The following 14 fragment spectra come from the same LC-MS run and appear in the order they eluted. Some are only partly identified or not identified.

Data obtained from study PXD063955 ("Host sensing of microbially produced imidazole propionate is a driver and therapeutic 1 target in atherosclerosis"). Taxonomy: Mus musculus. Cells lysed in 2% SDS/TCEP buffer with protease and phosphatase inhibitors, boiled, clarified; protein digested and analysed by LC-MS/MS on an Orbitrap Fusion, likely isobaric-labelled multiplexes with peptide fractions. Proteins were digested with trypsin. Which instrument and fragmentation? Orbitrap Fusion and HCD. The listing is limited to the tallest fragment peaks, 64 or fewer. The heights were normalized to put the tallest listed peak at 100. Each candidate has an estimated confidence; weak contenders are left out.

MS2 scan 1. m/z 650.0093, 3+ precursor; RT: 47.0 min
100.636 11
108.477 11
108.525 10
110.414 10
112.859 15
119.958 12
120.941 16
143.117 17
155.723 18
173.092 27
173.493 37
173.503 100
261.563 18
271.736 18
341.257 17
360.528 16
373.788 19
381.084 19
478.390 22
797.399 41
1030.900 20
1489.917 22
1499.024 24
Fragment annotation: none made
Ranked matches: no peptide assigned

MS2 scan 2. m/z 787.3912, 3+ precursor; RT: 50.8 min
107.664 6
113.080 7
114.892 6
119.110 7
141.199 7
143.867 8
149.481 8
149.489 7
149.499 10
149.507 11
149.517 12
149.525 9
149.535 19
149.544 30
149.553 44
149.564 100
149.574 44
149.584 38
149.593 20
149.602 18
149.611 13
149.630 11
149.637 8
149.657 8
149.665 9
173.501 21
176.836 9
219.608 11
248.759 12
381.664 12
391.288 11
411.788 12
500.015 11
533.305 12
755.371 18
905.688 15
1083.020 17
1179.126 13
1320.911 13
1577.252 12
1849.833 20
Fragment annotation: none made
Ranked matches: no confident match

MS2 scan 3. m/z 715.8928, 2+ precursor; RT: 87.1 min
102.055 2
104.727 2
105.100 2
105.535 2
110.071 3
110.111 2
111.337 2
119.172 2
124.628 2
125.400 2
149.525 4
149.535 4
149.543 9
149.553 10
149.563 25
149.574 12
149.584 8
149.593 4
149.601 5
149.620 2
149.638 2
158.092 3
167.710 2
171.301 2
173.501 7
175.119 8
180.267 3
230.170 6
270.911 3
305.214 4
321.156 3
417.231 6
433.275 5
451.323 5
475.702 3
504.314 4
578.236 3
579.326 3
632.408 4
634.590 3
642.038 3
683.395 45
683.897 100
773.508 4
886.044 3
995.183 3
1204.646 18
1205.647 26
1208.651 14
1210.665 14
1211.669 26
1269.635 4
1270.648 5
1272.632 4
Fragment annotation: none made
Ranked matches: no reliable match

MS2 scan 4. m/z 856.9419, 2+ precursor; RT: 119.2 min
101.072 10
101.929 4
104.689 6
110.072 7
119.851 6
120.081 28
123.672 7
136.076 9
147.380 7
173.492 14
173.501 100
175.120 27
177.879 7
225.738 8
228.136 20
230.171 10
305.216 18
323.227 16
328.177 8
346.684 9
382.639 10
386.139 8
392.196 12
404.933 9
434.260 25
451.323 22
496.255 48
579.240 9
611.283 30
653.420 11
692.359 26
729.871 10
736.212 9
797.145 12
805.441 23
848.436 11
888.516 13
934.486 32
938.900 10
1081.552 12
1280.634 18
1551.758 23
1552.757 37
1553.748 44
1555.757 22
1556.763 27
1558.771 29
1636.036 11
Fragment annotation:
496.255 → y4
611.283 → y5
175.120 → y1
434.260 → b1
305.216 → whole tag
888.516 → b5
392.196 → y3-NH3
848.436 → precursor-NH3++
101.072 → imm Q
136.076 → imm Y
Ranked matches:
- (tmtpro)-ELNVQVDDSYAR (favoured, 80%)

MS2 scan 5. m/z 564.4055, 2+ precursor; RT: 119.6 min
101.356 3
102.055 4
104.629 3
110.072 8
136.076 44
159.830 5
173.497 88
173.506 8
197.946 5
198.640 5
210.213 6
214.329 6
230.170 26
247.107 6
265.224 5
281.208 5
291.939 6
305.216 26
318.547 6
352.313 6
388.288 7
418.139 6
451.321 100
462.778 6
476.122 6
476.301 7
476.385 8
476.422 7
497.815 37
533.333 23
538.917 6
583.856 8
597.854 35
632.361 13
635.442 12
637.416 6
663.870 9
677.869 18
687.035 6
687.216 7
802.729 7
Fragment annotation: none made
Ranked matches: unidentified

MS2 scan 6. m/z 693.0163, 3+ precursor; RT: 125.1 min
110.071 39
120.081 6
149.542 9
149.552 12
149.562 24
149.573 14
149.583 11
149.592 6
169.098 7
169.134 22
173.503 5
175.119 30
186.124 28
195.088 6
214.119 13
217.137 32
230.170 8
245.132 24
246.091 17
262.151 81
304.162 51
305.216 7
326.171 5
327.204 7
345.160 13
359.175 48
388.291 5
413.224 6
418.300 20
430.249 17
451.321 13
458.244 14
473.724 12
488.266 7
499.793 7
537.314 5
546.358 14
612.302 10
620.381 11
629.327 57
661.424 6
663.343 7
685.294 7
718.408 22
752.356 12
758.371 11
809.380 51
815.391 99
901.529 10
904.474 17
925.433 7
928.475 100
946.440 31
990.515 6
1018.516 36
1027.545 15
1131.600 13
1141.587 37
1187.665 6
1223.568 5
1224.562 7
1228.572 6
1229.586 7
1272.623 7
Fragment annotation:
262.151 → y2
809.380 → y7
110.071 → imm H
946.440 → y8
175.119 → y1
718.408 → b4
418.300 → b1
546.358 → b2
473.724 → y8++
752.356 → y6
305.216 → whole tag
120.081 → imm F
Ranked matches:
- (tmtpro)-LQGDANNLHGFEVDSR picked at isotope +1 (uncertain, 40%)
- (tmtpro)-QGLWEGTEAEQNPASR (outside chance, 25%)
The fragments do not clearly separate these candidates.

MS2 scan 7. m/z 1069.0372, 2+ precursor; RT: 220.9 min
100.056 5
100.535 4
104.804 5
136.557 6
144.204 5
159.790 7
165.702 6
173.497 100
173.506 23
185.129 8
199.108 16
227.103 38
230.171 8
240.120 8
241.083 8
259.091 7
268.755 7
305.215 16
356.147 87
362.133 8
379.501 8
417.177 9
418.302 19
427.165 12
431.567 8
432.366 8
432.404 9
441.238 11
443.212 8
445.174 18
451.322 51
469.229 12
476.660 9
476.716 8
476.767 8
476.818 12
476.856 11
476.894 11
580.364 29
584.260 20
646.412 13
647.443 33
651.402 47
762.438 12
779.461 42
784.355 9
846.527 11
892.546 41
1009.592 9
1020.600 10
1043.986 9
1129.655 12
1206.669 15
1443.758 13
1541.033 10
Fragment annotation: none made
Ranked matches: not identified

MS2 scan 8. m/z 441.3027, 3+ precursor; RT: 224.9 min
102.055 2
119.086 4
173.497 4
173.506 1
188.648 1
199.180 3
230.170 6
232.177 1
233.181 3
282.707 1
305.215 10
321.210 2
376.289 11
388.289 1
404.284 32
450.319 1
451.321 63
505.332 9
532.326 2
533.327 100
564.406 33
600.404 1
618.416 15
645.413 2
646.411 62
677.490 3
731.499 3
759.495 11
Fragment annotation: none made
Ranked matches: none found

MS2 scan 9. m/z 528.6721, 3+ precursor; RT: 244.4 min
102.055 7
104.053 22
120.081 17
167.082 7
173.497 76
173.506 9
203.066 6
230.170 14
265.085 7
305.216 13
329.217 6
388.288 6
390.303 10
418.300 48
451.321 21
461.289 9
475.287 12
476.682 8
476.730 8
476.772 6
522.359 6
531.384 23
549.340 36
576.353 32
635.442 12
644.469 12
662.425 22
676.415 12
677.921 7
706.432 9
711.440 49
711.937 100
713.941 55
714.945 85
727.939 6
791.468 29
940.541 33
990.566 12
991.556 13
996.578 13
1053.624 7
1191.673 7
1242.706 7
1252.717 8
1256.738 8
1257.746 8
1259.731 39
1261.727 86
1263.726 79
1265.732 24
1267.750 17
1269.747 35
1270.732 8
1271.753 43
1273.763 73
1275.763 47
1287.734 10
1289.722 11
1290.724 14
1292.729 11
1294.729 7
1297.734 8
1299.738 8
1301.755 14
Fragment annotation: none made
Ranked matches: no reliable match

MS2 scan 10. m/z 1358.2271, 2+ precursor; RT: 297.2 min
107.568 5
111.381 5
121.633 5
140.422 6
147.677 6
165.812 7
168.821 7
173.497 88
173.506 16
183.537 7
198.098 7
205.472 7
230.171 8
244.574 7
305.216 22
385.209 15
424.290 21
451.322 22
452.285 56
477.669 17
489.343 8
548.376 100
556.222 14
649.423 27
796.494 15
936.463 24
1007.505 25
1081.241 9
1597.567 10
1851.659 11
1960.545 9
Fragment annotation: none made
Ranked matches: no reliable match

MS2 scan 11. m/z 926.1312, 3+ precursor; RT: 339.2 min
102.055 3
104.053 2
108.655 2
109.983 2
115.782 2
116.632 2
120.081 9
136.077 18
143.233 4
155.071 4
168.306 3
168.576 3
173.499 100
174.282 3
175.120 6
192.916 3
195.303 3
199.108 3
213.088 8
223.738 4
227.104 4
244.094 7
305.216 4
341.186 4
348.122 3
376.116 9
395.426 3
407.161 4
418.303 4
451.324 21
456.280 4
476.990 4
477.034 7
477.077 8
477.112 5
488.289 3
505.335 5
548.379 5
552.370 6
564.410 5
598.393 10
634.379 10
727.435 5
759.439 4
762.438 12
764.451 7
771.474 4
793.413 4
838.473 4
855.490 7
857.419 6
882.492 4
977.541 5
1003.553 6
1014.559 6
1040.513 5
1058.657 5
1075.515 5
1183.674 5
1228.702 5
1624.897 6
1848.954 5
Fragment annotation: none made
Ranked matches: not identified

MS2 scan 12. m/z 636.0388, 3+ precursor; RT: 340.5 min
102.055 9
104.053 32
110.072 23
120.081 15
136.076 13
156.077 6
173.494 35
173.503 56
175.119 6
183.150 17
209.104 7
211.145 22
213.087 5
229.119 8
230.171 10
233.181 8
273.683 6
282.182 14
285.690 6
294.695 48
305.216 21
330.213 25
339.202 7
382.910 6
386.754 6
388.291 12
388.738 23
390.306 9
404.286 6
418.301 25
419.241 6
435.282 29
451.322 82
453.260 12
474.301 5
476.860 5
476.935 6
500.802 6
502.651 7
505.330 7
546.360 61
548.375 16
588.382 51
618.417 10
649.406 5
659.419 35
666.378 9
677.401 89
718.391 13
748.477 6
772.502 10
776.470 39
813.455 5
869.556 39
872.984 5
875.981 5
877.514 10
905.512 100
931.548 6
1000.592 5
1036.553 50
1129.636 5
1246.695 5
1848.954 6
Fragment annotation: none made
Ranked matches: no confident match
A peptide near this m/z would explain some peaks: (tmtpro)-LQMVEMPLAHK(tmtpro), 3+, precursor 635.70. Ions: y1 451.322, b2 546.360, y2 588.382, y3 659.419, b3 677.401, y4 772.502, b4 776.470, y5 869.556, b5 905.512, y6 1000.592, b6 1036.553, y7 1129.636

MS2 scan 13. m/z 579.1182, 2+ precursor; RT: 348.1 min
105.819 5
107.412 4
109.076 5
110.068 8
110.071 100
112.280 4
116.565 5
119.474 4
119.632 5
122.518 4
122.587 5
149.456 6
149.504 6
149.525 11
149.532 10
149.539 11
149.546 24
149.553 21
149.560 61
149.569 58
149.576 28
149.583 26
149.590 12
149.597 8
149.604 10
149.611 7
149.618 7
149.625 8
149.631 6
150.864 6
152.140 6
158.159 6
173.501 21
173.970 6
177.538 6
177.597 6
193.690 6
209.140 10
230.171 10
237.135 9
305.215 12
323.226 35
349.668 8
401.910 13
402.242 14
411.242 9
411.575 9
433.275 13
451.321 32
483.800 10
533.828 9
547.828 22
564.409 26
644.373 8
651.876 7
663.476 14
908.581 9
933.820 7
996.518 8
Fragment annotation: none made
Ranked matches: no confident match

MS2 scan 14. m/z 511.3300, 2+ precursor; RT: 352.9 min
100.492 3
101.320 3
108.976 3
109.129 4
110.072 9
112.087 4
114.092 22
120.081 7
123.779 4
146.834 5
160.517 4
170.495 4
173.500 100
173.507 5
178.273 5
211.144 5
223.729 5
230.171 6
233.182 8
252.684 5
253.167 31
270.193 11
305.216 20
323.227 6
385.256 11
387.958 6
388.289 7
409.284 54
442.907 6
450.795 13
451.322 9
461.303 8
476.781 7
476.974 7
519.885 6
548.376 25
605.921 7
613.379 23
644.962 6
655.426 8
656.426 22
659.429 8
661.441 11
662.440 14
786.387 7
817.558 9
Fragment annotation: none made
Ranked matches: no peptide assigned